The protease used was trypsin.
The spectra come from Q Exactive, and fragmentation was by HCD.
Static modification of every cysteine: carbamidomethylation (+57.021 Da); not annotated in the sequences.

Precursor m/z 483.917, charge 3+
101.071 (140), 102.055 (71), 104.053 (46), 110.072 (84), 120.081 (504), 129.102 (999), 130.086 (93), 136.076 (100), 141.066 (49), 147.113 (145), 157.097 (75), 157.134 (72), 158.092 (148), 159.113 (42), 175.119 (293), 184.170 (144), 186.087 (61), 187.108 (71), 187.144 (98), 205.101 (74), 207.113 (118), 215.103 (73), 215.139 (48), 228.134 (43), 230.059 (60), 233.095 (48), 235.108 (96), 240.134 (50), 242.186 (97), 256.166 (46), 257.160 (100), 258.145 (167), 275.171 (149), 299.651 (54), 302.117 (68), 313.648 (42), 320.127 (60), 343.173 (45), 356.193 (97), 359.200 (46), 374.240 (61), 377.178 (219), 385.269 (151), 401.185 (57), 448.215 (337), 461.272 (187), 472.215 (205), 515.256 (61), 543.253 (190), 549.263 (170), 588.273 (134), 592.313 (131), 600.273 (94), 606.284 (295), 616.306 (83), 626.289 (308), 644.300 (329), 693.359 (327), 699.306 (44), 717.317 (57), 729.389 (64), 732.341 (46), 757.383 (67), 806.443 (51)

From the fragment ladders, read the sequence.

Precursor (3+) at m/z 483.917: neutral mass 1448.729 Da.

y ions in order from the C-terminus, measured from water plus a proton (19.018):
y1 147.113: +128.095 = K
y2 275.171: +128.058 = Q
y3 374.240: +99.069 = V
y4 461.272: +87.032 = S
y5 592.313: +131.041 = M
y6 693.359: +101.046 = T
y7 806.443: +113.084 = L/I
The whole peptide (MH+) lies 643.29 above the last y ion, matching an unread stretch

From the N-terminus, the b series, with one proton (1.007) as its origin:
b? 343.173: +342.166 = a gap consistent with R + W
b? 472.215: +129.042 = E
b? 543.253: +71.038 = A
b? 644.300: +101.047 = T
b? 757.383: +113.083 = L/I

Result: [gap 342.166]EATLTMSVQK, incomplete where a mass is shown. Read L as L or I.

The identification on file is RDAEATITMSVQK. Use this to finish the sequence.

342.166 = RDA (calculated 342.165)
Calculated mass 1448.729 Da; observed 1448.729 Da.

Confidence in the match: 99%
Identified fragments:
  101.071 imm Q
  102.055 imm E
  104.053 imm M
  129.102 y1-H2O
  130.086 y1-NH3
  147.113 y1
  257.160 y2-H2O
  258.145 y2-NH3
  275.171 y2
  302.117 int. TMS-H2O
  313.648 b6-H2O++
  320.127 int. TMS
  343.173 b3
  374.240 y3
  461.272 y4
  472.215 b4
  515.256 a5
  543.253 b5
  592.313 y5
  616.306 a6
  626.289 b6-H2O
  644.300 b6
  693.359 y6
  729.389 a7
  757.383 b7
  806.443 y7